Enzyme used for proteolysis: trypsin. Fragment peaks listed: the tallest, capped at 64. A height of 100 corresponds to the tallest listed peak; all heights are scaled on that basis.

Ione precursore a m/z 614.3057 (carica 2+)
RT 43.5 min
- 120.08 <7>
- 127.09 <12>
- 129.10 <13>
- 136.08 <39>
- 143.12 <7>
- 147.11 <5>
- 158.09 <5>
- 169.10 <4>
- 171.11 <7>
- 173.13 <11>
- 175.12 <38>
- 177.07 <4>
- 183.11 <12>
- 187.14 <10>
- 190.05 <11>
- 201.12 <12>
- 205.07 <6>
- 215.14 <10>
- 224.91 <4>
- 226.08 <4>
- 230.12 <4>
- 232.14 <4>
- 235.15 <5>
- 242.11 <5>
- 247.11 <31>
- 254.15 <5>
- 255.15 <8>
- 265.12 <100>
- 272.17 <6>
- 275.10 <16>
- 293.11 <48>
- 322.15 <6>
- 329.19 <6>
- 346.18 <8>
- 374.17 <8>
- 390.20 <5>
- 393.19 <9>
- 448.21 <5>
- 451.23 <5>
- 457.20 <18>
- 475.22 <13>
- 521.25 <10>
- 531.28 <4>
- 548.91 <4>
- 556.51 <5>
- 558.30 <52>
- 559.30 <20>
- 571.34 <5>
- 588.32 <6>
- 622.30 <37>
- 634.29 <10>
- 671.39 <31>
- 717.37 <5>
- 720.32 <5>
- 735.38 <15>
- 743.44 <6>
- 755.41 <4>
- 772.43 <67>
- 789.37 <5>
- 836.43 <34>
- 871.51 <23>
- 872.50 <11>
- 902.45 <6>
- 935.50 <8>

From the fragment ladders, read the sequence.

A neutral mass of 1226.597 Da follows from the precursor at m/z 614.3057 with charge 2+.

y ladder, starting at 19.018 for water plus a proton, read from the C-terminus:
y1 175.12: +156.10 = R
y2 322.15: +147.03 = M(+15.99)
y3 393.19: +71.04 = A
y4 521.25: +128.06 = Q
y5 622.30: +101.05 = T
y6 735.38: +113.08 = L/I
y7 836.43: +101.05 = T
y8 935.50: +99.07 = V
Taking the last y ion from MH+ leaves 292.10 = maybe E + Y; order not shown

Partial sequence: {292.10}VTLTQAM(ox)R. L stands for leucine or isoleucine, which have the same mass.

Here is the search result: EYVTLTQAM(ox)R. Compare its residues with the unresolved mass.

292.10: EY, 292.106 by calculation
Calculated mass 1226.597 Da; observed 1226.597 Da.

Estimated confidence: 99%
Peak annotations: 136.08 -> immonium Y; 158.09 -> y1-NH3+; 173.13 -> int VT-CO; 175.12 -> y1+; 183.11 -> int VT-H2O; 187.14 -> int TL-CO; 201.12 -> int VT; 215.14 -> int TL; 265.12 -> a2+; 275.10 -> b2-H2O+; 293.11 -> b2+; 322.15 -> y2+; 329.19 -> y3-CH4SO+; 374.17 -> b3-H2O+; 393.19 -> y3+; 475.22 -> b4-H2O+; 521.25 -> y4+; 558.30 -> y5-CH4SO+; 622.30 -> y5+; 671.39 -> y6-CH4SO+; 717.37 -> y6-H2O+; 735.38 -> y6+; 772.43 -> y7-CH4SO+; 836.43 -> y7+; 935.50 -> y8+